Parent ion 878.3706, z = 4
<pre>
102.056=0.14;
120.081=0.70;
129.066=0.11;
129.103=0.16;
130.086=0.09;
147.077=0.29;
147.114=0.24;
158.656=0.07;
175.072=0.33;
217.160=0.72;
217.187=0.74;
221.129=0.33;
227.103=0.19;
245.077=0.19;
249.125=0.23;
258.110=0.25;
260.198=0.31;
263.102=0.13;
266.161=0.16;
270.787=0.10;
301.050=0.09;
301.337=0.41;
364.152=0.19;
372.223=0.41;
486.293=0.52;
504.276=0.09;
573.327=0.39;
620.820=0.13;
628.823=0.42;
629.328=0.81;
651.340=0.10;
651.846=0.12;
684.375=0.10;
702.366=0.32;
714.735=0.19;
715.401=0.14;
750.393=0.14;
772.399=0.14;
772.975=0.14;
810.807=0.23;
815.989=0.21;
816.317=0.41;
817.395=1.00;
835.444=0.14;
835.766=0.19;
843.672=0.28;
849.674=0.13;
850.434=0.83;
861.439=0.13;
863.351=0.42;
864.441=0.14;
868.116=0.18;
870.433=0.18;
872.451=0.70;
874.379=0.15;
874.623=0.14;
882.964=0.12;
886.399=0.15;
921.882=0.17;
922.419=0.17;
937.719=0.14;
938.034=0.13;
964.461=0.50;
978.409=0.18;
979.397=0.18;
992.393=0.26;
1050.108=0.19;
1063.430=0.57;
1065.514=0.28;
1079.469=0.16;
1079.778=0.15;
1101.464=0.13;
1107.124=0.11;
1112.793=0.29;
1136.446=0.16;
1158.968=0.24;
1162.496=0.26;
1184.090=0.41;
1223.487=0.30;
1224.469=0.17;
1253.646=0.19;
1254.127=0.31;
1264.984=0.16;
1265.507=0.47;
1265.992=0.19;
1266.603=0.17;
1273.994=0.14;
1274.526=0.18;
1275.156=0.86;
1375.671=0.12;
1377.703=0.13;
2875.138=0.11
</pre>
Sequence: SSTSFDDDAGRRHSWHDEDDETFDESPELK
Probability correct: 90%
Modified residues: none
Molecular formula: C146H208N42O60
Error: +0.5 ppm
Explained intensity: 37%
Bond coverage: 14 of 29
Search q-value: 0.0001
Observed mass: 3509.453 Da
Residues the ladder does not order: T3-S4, F5-H16, E18-D19, P27-E28
Annotation:
102.06	imm(E)
120.08	imm(F)
129.10	y1-H2O+
130.09	y1-NH3+
147.08	a2+
147.11	y1+
175.07	b2+
258.11	b3-H2O+
260.20	y2+
364.15	int. TFD
486.29	y4+
573.33	y5+
702.37	y6+
772.98	b20+++
815.99	b21+++
816.32	b21+++ M+1
817.40	y7+
849.67	b22+++
921.88	b16++
964.46	y8+
979.40	b17++
1050.11	y26+++
1065.51	y9+
1101.46	b19++
1112.79	y28+++
1158.97	b20++
1223.49	b21++
1264.98	b22-H2O++
1265.51	b22-NH3++
1273.99	b22++

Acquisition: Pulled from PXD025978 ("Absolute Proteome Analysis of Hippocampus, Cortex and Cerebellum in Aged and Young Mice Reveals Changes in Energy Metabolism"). Derived from Mus musculus. Experimental condition: strain: C57BL/10J; extract: SDS lysate, MED FASP LysC and trypsin digest. Proteins were subjected to digestion with trypsin. How were the spectra acquired? On Q Exactive HF, using HCD.